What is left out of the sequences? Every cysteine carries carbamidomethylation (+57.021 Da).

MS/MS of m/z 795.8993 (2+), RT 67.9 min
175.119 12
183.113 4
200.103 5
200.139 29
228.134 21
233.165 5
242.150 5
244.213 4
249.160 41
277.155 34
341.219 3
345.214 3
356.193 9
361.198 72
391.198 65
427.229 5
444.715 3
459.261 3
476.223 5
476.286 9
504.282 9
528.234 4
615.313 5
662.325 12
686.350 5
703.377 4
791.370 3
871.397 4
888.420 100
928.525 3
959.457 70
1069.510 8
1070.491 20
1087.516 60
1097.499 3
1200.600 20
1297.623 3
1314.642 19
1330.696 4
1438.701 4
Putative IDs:
1) YLNIQAPESVDWR, probability 0.99
Mods: none | Formula: C72H107N19O22 | Calculated mass: 1589.7838 Da | Mass error: +0.2 ppm | Intensity explained: 95% | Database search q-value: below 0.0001 | Protein match: Cysteine proteinase 2 (CP2, Q01958) | Location: 89-101 | Precursor neutral mass: 1589.784 Da | Order not fixed by the main ion series: Y1-L2, S9-V10
Peaks accounted for:
175.119 → y1
200.103 → int QA
200.139 → int LN-CO
228.134 → int LN
242.150 → int IQ
249.160 → a2
277.155 → b2
341.219 → int LNI
356.193 → int NIQ
361.198 → y2
391.198 → b3
427.229 → int NIQA
444.715 → y7++
476.223 → y3
476.286 → a4
504.282 → b4
528.234 → int PESVD
615.313 → b5-NH3
662.325 → y5
686.350 → b6-NH3
703.377 → b6
791.370 → y6
871.397 → y7-NH3
888.420 → y7
959.457 → y8
1069.510 → y9-H2O
1070.491 → y9-NH3
1087.516 → y9
1200.600 → y10
1297.623 → y11-NH3
1314.642 → y11

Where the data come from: The specimen is from Entamoeba histolytica HM-1:IMSS. The sample: strain: HM-1:IMSS; material: trophozoites; genotype: HA-EhRacM overexpression; treatment: DSP crosslinking; medium: BIS medium; extract: anti-HA co-immunoprecipitation eluate. The proteins had been digested by trypsin. The peptides were measured on Orbitrap Fusion Lumos.